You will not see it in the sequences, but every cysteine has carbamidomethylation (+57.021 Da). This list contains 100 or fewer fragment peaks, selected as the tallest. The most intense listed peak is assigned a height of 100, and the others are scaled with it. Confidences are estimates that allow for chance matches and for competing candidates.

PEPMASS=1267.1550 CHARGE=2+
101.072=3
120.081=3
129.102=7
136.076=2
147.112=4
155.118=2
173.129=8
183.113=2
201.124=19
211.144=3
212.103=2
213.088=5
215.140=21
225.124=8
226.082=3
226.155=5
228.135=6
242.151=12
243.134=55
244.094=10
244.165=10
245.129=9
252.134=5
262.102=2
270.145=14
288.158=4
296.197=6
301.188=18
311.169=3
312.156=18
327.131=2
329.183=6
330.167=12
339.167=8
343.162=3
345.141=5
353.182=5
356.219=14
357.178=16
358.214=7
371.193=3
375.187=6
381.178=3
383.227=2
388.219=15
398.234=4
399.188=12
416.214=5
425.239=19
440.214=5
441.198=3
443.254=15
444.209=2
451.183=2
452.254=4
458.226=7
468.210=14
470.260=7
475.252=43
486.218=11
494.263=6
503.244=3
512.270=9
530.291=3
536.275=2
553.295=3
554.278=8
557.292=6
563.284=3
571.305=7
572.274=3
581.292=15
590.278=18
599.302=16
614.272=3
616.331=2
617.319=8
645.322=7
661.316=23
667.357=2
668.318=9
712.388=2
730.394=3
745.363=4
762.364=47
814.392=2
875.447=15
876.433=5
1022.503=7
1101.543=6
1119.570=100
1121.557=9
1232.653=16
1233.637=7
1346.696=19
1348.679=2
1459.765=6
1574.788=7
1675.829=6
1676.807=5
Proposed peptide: IELSSSLQTDINLPFITADSSGPK (near certain, 99%)
Matched intensity: 76%
Backbone bonds with an ion: 22 of 23
Protein's organism: Neurospora crassa
Observed mass: 2532.295 Da
Peak annotations:
Imm-Q 101.072
Imm-F 120.081
y1-H2O 129.102
y1 147.112
int. LS-CO 173.129
int. LS-H2O 183.113
int. LS 201.124
int. LP 211.144
a2 215.140
b2-H2O 225.124
y2-H2O 226.155
int. IN 228.135
int. LQ 242.151
b2 243.134
int. SSS-H2O 244.094
y2 244.165
int. PF 245.129
int. SSS 262.102
int. LSS-H2O 270.145
int. LSS 288.158
y3 301.188
int. SLQ-H2O 311.169
int. ELS-H2O 312.156
int. QTD-H2O 327.131
int. SLQ 329.183
int. ELS 330.167
int. DIN 343.162
int. QTD 345.141
b3 356.219
int. LPF 358.214
y4-NH3 371.193
int. LSSS 375.187
y4 388.219
int. SSLQ 416.214
b4-H2O 425.239
b4 443.254
int. TDIN 444.209
y5-NH3 458.226
y5 475.252
b5-H2O 512.270
b5 530.291
y6-H2O 572.274
y6 590.278
b6-H2O 599.302
b6 617.319
int. PFITAD 645.322
y7 661.316
b7-H2O 712.388
b7 730.394
y8 762.364
y9 875.447
y10 1022.503
y11-H2O 1101.543
y11 1119.570
y12 1232.653
y13 1346.696
y14 1459.765
y15 1574.788
y16 1675.829

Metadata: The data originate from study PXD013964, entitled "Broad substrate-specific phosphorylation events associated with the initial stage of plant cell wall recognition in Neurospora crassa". Sampled organism(s): Neurospora crassa. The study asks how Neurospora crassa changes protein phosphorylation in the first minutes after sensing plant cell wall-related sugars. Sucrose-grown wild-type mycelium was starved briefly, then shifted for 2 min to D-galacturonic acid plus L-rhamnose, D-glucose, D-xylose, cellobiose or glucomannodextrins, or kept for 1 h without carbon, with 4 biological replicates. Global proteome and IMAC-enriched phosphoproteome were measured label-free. Proteins were subjected to digestion with trypsin. Which instrument? Q Exactive.